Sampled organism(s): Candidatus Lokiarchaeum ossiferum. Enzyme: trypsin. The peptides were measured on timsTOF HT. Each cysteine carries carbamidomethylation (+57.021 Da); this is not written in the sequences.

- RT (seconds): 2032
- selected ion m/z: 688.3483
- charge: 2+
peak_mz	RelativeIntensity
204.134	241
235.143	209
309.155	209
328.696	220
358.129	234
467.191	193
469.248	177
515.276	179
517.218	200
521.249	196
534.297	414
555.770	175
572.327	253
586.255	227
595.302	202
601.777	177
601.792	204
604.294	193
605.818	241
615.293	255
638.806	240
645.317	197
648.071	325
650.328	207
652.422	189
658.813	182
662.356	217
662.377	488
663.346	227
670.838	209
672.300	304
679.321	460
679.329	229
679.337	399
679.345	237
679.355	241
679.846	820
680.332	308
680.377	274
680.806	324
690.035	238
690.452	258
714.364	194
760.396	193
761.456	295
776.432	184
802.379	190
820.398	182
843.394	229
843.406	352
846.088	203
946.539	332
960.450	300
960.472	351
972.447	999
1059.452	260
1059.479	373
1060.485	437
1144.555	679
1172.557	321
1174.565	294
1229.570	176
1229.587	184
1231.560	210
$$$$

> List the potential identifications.
WREELEESLGK (almost certain)

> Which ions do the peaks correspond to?
204.134 = y2+, 515.276 = y5-H2O+, 595.302 = y10++, 615.293 = b10++, 645.317 = y6-NH3+, 679.345 = prec-H2O++, 679.846 = prec-NH3++, 714.364 = b5+, 843.394 = b6+, 972.447 = b7+, 1059.479 = b8+, 1060.485 = b8+ isotope, 1144.555 = a9+, 1172.557 = b9+, 1229.587 = b10+

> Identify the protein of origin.
GTP-binding protein (NEF87_002033, A0ABY6HQG9), residues 245 to 255.

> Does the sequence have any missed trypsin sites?
1, C-terminal to R2.